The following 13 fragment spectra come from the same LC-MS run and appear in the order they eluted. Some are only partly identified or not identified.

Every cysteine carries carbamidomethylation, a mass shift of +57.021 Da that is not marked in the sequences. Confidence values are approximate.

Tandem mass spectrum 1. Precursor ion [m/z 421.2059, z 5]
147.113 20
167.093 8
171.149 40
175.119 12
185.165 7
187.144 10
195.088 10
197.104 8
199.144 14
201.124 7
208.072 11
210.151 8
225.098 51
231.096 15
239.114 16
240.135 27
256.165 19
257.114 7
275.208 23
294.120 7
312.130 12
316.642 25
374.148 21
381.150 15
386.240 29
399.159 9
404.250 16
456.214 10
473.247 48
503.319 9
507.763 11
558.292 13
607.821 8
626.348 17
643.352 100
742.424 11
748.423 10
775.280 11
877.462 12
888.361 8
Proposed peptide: SHSSFS[-18.0106]CLVTHEGSTVEKK
Match probability: 0.65
Other contenders: SHSS[-18.0106]FSCLVTHEGSTVEKK (prob. 0.15); SHS[-18.0106]SFSCLVTHEGSTVEKK (prob. 0.05); something else (prob. 0.15)
Marked peaks for the leading candidate:
147.113 20 y1
167.093 8 ?
171.149 40 ?
175.119 12 ?
185.165 7 ?
187.144 10 ?
195.088 10 ?
197.104 8 a2
199.144 14 ?
201.124 7 ?
208.072 11 ?
210.151 8 ?
225.098 51 b2
231.096 15 ?
239.114 16 ?
240.135 27 ?
256.165 19 ?
257.114 7 ?
275.208 23 y2
294.120 7 b3-H2O
312.130 12 b3
316.642 25 ?
374.148 21 ?
381.150 15 b4-H2O
386.240 29 y3-H2O
399.159 9 b4
404.250 16 y3
456.214 10 ?
473.247 48 ?
503.319 9 y4
507.763 11 y9++
558.292 13 y10++
607.821 8 y11++
626.348 17 ?
643.352 100 ?
742.424 11 ?
748.423 10 y7
775.280 11 b7
877.462 12 y8
888.361 8 b8

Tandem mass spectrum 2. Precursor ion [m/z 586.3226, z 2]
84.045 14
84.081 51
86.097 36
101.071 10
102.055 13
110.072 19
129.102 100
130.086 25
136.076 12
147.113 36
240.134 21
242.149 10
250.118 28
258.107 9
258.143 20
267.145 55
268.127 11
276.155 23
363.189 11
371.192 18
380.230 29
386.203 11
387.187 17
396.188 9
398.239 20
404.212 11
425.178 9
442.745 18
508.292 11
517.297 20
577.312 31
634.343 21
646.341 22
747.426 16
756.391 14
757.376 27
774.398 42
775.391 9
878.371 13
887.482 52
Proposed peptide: [+27.9949]-QKLQELQEK
Match probability: 0.85
Other contenders: something else (prob. 0.15)
Calculated monoisotopic mass: 1170.6245 Da
Precursor mass error: +5.3 ppm
Marked peaks:
84.045 14 imm E-H2O
84.081 51 imm K-NH3
86.097 36 imm L/I
101.071 10 imm Q
102.055 13 imm E
110.072 19 ?
129.102 100 y1-H2O
130.086 25 y1-NH3
136.076 12 ?
147.113 36 y1
240.134 21 ?
242.149 10 int. LQ
250.118 28 ?
258.107 9 int. QE
258.143 20 y2-H2O
267.145 55 b2-H2O
268.127 11 b2-NH3
276.155 23 y2
363.189 11 ?
371.192 18 int. LQE
380.230 29 b3-H2O
386.203 11 y3-H2O
387.187 17 y3-NH3
396.188 9 ?
398.239 20 b3
404.212 11 y3
425.178 9 ?
442.745 18 ?
508.292 11 y8++
517.297 20 y4
577.312 31 p-H2O++
634.343 21 ?
646.341 22 y5
747.426 16 ?
756.391 14 y6-H2O
757.376 27 y6-NH3
774.398 42 y6
775.391 9 ?
878.371 13 ?
887.482 52 y7

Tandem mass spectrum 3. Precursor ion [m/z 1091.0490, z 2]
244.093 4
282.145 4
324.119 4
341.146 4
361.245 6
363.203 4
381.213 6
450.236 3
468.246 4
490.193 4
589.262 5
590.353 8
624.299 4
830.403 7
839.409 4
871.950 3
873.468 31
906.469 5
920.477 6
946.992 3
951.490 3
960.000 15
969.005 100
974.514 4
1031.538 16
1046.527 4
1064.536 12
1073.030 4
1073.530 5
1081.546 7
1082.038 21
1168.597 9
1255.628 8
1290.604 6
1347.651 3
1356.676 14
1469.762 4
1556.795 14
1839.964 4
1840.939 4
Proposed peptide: QDPPSVSITSHGTPGETQTLK via the M+1 peak
Match probability: 0.99
Other contenders: none
Calculated monoisotopic mass: 2179.0757 Da
Marked peaks:
244.093 4 b2
282.145 4 int. PPS
324.119 4 b3-NH3
341.146 4 b3
361.245 6 y3
363.203 4 ?
381.213 6 int. PPSV
450.236 3 ?
468.246 4 int. PPSVS
490.193 4 ?
589.262 5 ?
590.353 8 y5
624.299 4 b6
830.403 7 ?
839.409 4 ?
871.950 3 y17++
873.468 31 y8
906.469 5 ?
920.477 6 y18++
946.992 3 ?
951.490 3 ?
960.000 15 y19-H2O++
969.005 100 y19++
974.514 4 y9
1031.538 16 y10
1046.527 4 ?
1064.536 12 ?
1073.030 4 ?
1073.530 5 ?
1081.546 7 p-H2O++
1082.038 21 p-NH3++
1168.597 9 y11
1255.628 8 y12
1290.604 6 b13-NH3
1347.651 3 ?
1356.676 14 y13
1469.762 4 y14
1556.795 14 y15
1839.964 4 ?
1840.939 4 ?

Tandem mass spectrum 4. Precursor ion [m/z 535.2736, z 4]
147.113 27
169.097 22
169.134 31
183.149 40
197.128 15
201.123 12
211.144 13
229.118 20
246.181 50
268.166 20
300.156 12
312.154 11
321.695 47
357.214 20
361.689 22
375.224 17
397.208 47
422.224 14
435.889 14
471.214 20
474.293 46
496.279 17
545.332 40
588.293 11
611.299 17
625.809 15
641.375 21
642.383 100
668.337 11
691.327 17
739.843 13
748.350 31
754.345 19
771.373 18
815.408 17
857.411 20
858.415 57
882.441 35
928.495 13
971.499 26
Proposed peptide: CPGRPWKPVN[+0.9840]GMNPAVEVK via the M+1 peak
Match probability: 0.90
Other contenders: none
Calculated monoisotopic mass: 2136.0609 Da
Marked peaks:
147.113 27 y1
169.097 22 int. PA
169.134 31 int. PV-CO
183.149 40 ?
197.128 15 int. PV
201.123 12 int. VE-CO
211.144 13 ?
229.118 20 int. VE
246.181 50 y2
268.166 20 int. PAV
300.156 12 int. AVE
312.154 11 int. PVN[+0.9840]
321.695 47 y6++
357.214 20 y3-H2O
361.689 22 ?
375.224 17 y3
397.208 47 int. PAVE
422.224 14 ?
435.889 14 ?
471.214 20 b4
474.293 46 y4
496.279 17 int. PAVEV
545.332 40 y5
588.293 11 b16+++
611.299 17 ?
625.809 15 b11++
641.375 21 ?
642.383 100 y6
668.337 11 ?
691.327 17 b12++
739.843 13 b13-NH3++
748.350 31 b13++
754.345 19 b6
771.373 18 ?
815.408 17 ?
857.411 20 ?
858.415 57 ?
882.441 35 b7
928.495 13 ?
971.499 26 ?

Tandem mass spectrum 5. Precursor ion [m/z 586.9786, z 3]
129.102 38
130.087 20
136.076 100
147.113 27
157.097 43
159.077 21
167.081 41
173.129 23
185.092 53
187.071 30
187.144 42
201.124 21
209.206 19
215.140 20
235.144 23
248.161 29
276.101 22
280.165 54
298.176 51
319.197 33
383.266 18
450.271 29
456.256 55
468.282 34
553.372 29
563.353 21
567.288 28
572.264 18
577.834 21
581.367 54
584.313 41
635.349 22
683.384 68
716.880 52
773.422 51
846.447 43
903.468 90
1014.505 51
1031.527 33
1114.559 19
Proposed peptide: PSLLGLM[+15.9949]QGYVQHATK
Match probability: 0.99
Other contenders: none
Calculated monoisotopic mass: 1757.9134 Da
Precursor mass error: +0.3 ppm
Peptide ends: one end was not made by the enzyme
Marked peaks:
129.102 38 y1-H2O
130.087 20 y1-NH3
136.076 100 imm Y
147.113 27 y1
157.097 43 a2
159.077 21 ?
167.081 41 b2-H2O
173.129 23 int. SL-CO
185.092 53 b2
187.071 30 ?
187.144 42 ?
201.124 21 int. SL
209.206 19 ?
215.140 20 ?
235.144 23 ?
248.161 29 y2
276.101 22 int. M[+15.9949]Q
280.165 54 b3-H2O
298.176 51 b3
319.197 33 y3
383.266 18 ?
450.271 29 b5-H2O
456.256 55 y4
468.282 34 b5
553.372 29 a6
563.353 21 b6-H2O
567.288 28 y5-NH3
572.264 18 ?
577.834 21 ?
581.367 54 b6
584.313 41 y5
635.349 22 ?
683.384 68 y6
716.880 52 ?
773.422 51 ?
846.447 43 y7
903.468 90 y8
1014.505 51 y9-NH3
1031.527 33 y9
1114.559 19 y10-CH4SO

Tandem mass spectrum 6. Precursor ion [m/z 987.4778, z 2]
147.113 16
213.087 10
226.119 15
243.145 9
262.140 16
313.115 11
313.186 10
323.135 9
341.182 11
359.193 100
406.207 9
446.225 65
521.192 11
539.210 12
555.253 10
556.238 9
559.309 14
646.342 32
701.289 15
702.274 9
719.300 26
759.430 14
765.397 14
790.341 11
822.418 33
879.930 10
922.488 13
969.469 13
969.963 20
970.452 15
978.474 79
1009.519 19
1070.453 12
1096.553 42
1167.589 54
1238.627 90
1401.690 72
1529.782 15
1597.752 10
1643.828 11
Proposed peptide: QSN[+0.9840]NKYAASSYLSLSPDK
Match probability: 0.98
Other contenders: none
Calculated monoisotopic mass: 1972.9378 Da
Precursor mass error: +1.6 ppm
Marked peaks:
147.113 16 y1
213.087 10 int. PD
226.119 15 ?
243.145 9 int. NK
262.140 16 y2
313.115 11 b3-H2O
313.186 10 ?
323.135 9 ?
341.182 11 y3-H2O
359.193 100 y3
406.207 9 int. NKY
446.225 65 y4
521.192 11 ?
539.210 12 ?
555.253 10 b5-H2O
556.238 9 b5-NH3
559.309 14 y5
646.342 32 y6
701.289 15 ?
702.274 9 ?
719.300 26 b6-NH3
759.430 14 y7
765.397 14 y14++
790.341 11 b7-NH3
822.418 33 y15++
879.930 10 y16++
922.488 13 y8
969.469 13 ?
969.963 20 ?
970.452 15 ?
978.474 79 p-H2O++
1009.519 19 y9
1070.453 12 ?
1096.553 42 y10
1167.589 54 y11
1238.627 90 y12
1401.690 72 y13
1529.782 15 y14
1597.752 10 b15-H2O
1643.828 11 y15

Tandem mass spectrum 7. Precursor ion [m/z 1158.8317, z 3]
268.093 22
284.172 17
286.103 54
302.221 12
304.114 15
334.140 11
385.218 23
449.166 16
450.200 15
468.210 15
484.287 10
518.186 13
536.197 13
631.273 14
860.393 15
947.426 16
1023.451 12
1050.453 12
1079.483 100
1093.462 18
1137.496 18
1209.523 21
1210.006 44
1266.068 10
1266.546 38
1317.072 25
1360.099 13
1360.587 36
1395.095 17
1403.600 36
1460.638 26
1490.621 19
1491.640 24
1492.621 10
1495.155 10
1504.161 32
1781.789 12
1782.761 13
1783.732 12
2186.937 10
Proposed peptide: DSTYSLSSTLTMSSTEYQ[+0.9840]SHENYSCEVTHK via the M+1 peak
Match probability: 0.70
Other contenders: DSTYSLSSTLTMSSTEYQSHENYSCEVTHK via the M+2 peak (prob. 0.15)
Marked peaks for the leading candidate:
268.093 22 ?
284.172 17 y2
286.103 54 b3-H2O
302.221 12 ?
304.114 15 b3
334.140 11 ?
385.218 23 y3
449.166 16 b4-H2O
450.200 15 ?
468.210 15 ?
484.287 10 y4
518.186 13 ?
536.197 13 b5-H2O
631.273 14 ?
860.393 15 y7
947.426 16 ?
1023.451 12 y8
1050.453 12 y17++
1079.483 100 ?
1093.462 18 ?
1137.496 18 y9
1209.523 21 ?
1210.006 44 y20++
1266.068 10 ?
1266.546 38 y10
1317.072 25 y22++
1360.099 13 ?
1360.587 36 y23++
1395.095 17 y24-H2O++
1403.600 36 y11
1460.638 26 y25++
1490.621 19 y12
1491.640 24 ?
1492.621 10 ?
1495.155 10 y26-H2O++
1504.161 32 y26++
1781.789 12 ?
1782.761 13 y14
1783.732 12 ?
2186.937 10 ?

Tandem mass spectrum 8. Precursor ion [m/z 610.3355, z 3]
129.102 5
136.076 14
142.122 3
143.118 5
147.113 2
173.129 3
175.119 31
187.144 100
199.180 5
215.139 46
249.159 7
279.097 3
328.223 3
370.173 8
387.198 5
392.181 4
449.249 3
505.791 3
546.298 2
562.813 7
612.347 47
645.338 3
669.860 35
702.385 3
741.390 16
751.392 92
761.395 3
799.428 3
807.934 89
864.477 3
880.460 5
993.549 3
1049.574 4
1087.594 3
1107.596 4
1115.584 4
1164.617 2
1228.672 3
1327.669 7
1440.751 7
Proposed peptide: TLIYDVNLRPSGIPDR
Match probability: 0.75
Other contenders: something else (prob. 0.25)
Marked peaks:
129.102 5 ?
136.076 14 imm Y
142.122 3 ?
143.118 5 ?
147.113 2 ?
173.129 3 ?
175.119 31 y1
187.144 100 a2
199.180 5 ?
215.139 46 b2
249.159 7 ?
279.097 3 int. YD
328.223 3 b3
370.173 8 y3-NH3
387.198 5 y3
392.181 4 int. IYD
449.249 3 y8++
505.791 3 y9++
546.298 2 ?
562.813 7 y10++
612.347 47 y11++
645.338 3 ?
669.860 35 y12++
702.385 3 ?
741.390 16 y7
751.392 92 y13++
761.395 3 ?
799.428 3 y14-NH3++
807.934 89 y14++
864.477 3 y15++
880.460 5 y8-NH3
993.549 3 y9-NH3
1049.574 4 ?
1087.594 3 ?
1107.596 4 y10-NH3
1115.584 4 ?
1164.617 2 ?
1228.672 3 ?
1327.669 7 ?
1440.751 7 ?

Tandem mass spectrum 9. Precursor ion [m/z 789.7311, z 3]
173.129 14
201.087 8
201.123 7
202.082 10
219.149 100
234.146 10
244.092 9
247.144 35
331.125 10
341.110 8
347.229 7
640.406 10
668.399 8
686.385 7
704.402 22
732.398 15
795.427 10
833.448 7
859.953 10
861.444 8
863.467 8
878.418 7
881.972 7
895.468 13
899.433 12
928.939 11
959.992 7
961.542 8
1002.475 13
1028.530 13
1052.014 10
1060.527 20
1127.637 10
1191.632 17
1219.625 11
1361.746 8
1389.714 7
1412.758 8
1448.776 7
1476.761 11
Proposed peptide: M[+15.9949]MEEIIKYEALVGSHESNIR via the M+2 peak
Match probability: 0.35
Other contenders: MM[+15.9949]EEIIKYEALVGSHESNIR via the M+2 peak (prob. 0.25); something else (prob. 0.40)
Marked peaks for the leading candidate:
173.129 14 ?
201.087 8 ?
201.123 7 ?
202.082 10 ?
219.149 100 ?
234.146 10 ?
244.092 9 ?
247.144 35 ?
331.125 10 ?
341.110 8 ?
347.229 7 ?
640.406 10 ?
668.399 8 ?
686.385 7 ?
704.402 22 ?
732.398 15 ?
795.427 10 ?
833.448 7 ?
859.953 10 ?
861.444 8 ?
863.467 8 ?
878.418 7 ?
881.972 7 ?
895.468 13 ?
899.433 12 y8
928.939 11 ?
959.992 7 ?
961.542 8 ?
1002.475 13 ?
1028.530 13 ?
1052.014 10 ?
1060.527 20 ?
1127.637 10 ?
1191.632 17 ?
1219.625 11 ?
1361.746 8 ?
1389.714 7 ?
1412.758 8 ?
1448.776 7 ?
1476.761 11 ?

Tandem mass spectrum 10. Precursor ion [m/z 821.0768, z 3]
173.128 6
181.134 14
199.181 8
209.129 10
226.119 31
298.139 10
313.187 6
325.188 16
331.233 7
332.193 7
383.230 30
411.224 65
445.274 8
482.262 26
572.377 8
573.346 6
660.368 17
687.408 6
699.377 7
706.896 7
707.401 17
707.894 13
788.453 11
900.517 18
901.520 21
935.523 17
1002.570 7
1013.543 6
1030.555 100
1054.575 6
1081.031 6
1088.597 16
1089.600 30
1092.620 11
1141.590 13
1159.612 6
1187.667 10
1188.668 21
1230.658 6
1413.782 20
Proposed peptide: ADIGCTAGSGKDYAGVFTDAGLALK via the M+3 peak
Match probability: 0.60
Other contenders: something else (prob. 0.40)
Marked peaks:
173.128 6 ?
181.134 14 ?
199.181 8 ?
209.129 10 ?
226.119 31 ?
298.139 10 ?
313.187 6 ?
325.188 16 ?
331.233 7 y3
332.193 7 ?
383.230 30 ?
411.224 65 ?
445.274 8 ?
482.262 26 ?
572.377 8 y6
573.346 6 ?
660.368 17 ?
687.408 6 y7
699.377 7 ?
706.896 7 ?
707.401 17 ?
707.894 13 ?
788.453 11 y8
900.517 18 ?
901.520 21 ?
935.523 17 y9
1002.570 7 ?
1013.543 6 ?
1030.555 100 ?
1054.575 6 ?
1081.031 6 ?
1088.597 16 ?
1089.600 30 ?
1092.620 11 ?
1141.590 13 ?
1159.612 6 ?
1187.667 10 ?
1188.668 21 ?
1230.658 6 ?
1413.782 20 ?

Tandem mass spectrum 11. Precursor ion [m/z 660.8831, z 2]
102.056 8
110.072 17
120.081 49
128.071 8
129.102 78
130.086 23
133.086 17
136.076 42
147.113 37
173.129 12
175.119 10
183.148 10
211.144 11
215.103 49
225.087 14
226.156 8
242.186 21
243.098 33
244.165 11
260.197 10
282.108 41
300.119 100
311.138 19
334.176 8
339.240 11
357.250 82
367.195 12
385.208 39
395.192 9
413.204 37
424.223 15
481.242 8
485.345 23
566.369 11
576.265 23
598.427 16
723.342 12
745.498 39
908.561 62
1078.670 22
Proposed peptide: [+26.0157]-ESGLYFLKPLK
Match probability: 0.90
Other contenders: none
Calculated monoisotopic mass: 1319.7489 Da
Precursor mass error: +2.1 ppm
Marked peaks:
102.056 8 imm E
110.072 17 ?
120.081 49 imm F
128.071 8 a1
129.102 78 y1-H2O
130.086 23 y1-NH3
133.086 17 ?
136.076 42 imm Y
147.113 37 y1
173.129 12 ?
175.119 10 ?
183.148 10 int. PL-CO
211.144 11 int. PL
215.103 49 a2
225.087 14 b2-H2O
226.156 8 int. KP
242.186 21 y2-H2O
243.098 33 b2
244.165 11 ?
260.197 10 y2
282.108 41 b3-H2O
300.119 100 b3
311.138 19 int. YF
334.176 8 int. GLY
339.240 11 y3-H2O
357.250 82 y3
367.195 12 ?
385.208 39 a4
395.192 9 b4-H2O
413.204 37 b4
424.223 15 int. LYF
481.242 8 int. GLYF
485.345 23 y4
566.369 11 ?
576.265 23 b5
598.427 16 y5
723.342 12 b6
745.498 39 y6
908.561 62 y7
1078.670 22 y9

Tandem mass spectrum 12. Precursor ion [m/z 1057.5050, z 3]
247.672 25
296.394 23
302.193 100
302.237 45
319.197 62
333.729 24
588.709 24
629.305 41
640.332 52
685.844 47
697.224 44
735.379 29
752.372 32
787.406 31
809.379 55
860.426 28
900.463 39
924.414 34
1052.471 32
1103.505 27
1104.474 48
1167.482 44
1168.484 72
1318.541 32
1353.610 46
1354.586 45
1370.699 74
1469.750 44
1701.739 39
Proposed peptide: KDPEGLFLQDNIVAEFSVDEN[+0.9840]GQM[+15.9949]SATAK
Match probability: 0.50
Other contenders: KDPEGLFLQDNIVAEFSVDENGQM[+15.9949]SATAK via the M+1 peak (prob. 0.40)
Marked peaks for the leading candidate:
247.672 25 ?
296.394 23 ?
302.193 100 ?
302.237 45 ?
319.197 62 y3
333.729 24 ?
588.709 24 ?
629.305 41 b11++
640.332 52 b6
685.844 47 b12++
697.224 44 ?
735.379 29 b13++
752.372 32 y7
787.406 31 b7
809.379 55 y8
860.426 28 ?
900.463 39 b16-NH3++
924.414 34 y9
1052.471 32 ?
1103.505 27 ?
1104.474 48 ?
1167.482 44 ?
1168.484 72 y11
1318.541 32 ?
1353.610 46 ?
1354.586 45 y13
1370.699 74 b12
1469.750 44 b13
1701.739 39 y16

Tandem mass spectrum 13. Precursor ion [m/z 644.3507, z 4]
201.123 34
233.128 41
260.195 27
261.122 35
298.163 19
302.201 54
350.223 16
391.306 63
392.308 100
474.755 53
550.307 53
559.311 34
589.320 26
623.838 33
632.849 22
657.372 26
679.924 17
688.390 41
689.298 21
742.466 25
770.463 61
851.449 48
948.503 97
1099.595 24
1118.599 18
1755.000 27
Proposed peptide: LVHHLGLPYSFLTFPYVEEAIK via the M+1 peak
Match probability: 0.90
Other contenders: none
Calculated monoisotopic mass: 2572.3730 Da
Marked peaks:
201.123 34 ?
233.128 41 int. PY-CO
260.195 27 y2
261.122 35 int. PY
298.163 19 ?
302.201 54 ?
350.223 16 b3
391.306 63 ?
392.308 100 ?
474.755 53 y8++
550.307 53 b10-H2O++
559.311 34 b10++
589.320 26 y5
623.838 33 b11-H2O++
632.849 22 b11++
657.372 26 b6
679.924 17 ?
688.390 41 y6
689.298 21 ?
742.466 25 ?
770.463 61 b7
851.449 48 y7
948.503 97 y8
1099.595 24 b10-H2O
1118.599 18 ?
1755.000 27 ?

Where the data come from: The specimen is from Ursus arctos arctos. Conditions of this sample: material: blood plasma (EDTA); extract: 50K MWCO filter permeate. The proteins underwent trypsin digestion. Acquisition details: instrument Q Exactive HF, fragmentation HCD.